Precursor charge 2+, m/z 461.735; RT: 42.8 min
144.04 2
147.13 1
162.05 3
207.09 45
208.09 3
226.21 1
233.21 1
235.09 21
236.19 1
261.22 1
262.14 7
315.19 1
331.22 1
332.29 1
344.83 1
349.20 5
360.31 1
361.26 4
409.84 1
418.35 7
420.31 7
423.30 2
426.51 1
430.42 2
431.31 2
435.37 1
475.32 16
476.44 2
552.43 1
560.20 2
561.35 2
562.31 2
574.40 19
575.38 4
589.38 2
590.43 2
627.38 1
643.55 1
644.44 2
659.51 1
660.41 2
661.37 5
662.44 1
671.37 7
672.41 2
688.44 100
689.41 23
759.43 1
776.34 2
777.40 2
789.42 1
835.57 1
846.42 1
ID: SFNVNVDK
Match confidence: 99%
Modifications: none
Calculated mass: 921.4556 Da
Share of listed intensity explained: 85%
Backbone bonds with an ion: 7 of 7
Order not fixed by the main ion series: none
Marked peaks: {"a2": 207.09, "b2": 235.09, "y2": 262.14, "b3": 349.20, "y3": 361.26, "y7^2+": 418.35, "a4": 420.31, "y4": 475.32, "y4 isotope": 476.44, "b5": 562.31, "y5": 574.40, "y5 isotope": 575.38, "b6-NH3": 644.44, "b6": 661.37, "b6 isotope": 662.44, "y6-NH3": 671.37, "y6-NH3 isotope": 672.41, "y6": 688.44, "y6 isotope": 689.41, "b7": 776.34}

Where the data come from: The study covers Mesomycoplasma hyopneumoniae 232 and Mycoplasma feriruminatoris. Sample conditions: strain: 232; material: cells; medium: Hayflick medium without glucose with 0.5% sodium pyruvate; time: 48 h growth. Digestion: trypsin. Run on LTQ Orbitrap Velos, fragmented with CID. Fragment tolerance: 0.5 m/z.